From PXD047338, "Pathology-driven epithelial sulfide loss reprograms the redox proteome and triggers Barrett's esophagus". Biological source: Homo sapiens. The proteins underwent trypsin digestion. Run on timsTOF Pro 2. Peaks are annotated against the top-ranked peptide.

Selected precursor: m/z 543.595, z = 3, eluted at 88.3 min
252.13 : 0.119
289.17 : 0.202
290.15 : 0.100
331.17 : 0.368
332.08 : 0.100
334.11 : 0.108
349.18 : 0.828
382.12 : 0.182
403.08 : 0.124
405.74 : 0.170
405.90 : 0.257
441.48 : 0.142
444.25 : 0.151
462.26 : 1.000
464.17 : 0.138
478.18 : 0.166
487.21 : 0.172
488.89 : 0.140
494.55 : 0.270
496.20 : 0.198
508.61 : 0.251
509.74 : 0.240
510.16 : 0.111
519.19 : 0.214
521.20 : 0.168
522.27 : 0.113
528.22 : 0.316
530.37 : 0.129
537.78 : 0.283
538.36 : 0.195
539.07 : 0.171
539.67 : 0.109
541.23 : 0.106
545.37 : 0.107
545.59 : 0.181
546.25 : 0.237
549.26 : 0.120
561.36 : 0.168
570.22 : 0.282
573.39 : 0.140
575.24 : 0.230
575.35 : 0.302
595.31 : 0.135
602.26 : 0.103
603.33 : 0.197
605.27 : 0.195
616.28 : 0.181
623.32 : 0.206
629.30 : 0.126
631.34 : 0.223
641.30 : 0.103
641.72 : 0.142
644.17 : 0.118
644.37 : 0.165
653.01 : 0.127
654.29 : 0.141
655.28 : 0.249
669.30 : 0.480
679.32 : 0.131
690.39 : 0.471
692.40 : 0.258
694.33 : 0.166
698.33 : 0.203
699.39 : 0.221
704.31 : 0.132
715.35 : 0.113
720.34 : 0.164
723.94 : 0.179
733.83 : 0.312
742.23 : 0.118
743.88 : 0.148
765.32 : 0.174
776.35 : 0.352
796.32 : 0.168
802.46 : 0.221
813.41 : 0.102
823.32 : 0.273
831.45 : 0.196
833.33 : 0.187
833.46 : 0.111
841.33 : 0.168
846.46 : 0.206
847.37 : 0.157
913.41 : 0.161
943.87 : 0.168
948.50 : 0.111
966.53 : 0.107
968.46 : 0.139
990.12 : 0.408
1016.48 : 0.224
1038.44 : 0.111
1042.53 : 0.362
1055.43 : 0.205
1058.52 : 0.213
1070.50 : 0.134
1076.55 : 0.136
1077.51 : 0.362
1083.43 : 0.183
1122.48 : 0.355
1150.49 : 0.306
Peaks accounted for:
| m/z | ion |
|---|---|
| 349.18 | y3 |
| 462.26 | y4 |
| 575.35 | y5 |
| 690.39 | y6 |
| 846.46 | y8 |
| 570.22 | b5 |
| 669.30 | b6 |
| 331.17 | y3-18 |
| 444.25 | y4-18 |
| 765.32 | b7-18 |
| 823.32 | b8-17 |
| 1150.49 | b11-17 |
| 522.27 | p-64(3+) |
Rank 1: EGM(ox)LVVNGVDLLSSR with an aluminium ion in place of three protons (+23.958 Da) (unlocalised) (fairly confident)
Protein match: Protein-glutamine gamma-glutamyltransferase K (TGM1, P22735); Residues: 107-121; Taxon: Homo sapiens; Precursor neutral mass: 1627.763 Da